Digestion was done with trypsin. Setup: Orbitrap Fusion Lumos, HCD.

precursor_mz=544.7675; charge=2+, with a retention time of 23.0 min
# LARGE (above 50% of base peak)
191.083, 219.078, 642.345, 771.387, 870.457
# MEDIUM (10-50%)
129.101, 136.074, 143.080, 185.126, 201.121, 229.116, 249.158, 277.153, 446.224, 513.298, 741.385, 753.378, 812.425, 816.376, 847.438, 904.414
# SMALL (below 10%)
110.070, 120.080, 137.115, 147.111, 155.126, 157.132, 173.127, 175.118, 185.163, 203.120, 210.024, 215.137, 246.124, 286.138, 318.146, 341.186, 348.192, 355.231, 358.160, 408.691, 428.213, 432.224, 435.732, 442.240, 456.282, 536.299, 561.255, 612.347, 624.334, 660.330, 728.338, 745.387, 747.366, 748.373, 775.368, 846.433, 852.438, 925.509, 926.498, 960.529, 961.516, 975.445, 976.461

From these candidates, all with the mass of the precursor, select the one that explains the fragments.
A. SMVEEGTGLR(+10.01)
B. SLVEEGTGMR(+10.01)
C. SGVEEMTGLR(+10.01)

Answer: A

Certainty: 99%
Fragment ions: y1 = 185.126 | a2 = 191.083 | int. VE-CO = 201.121 | b2 = 219.078 | int. VE = 229.116 | b3 = 318.146 | y3 = 355.231 | int. VEE = 358.160 | y8++ = 435.732 | y4 = 456.282 | y5 = 513.298 | y6-H2O = 624.334 | y6 = 642.345 | y7-H2O = 753.378 | y7 = 771.387 | y8-H2O = 852.438 | y8 = 870.457 | b9 = 904.414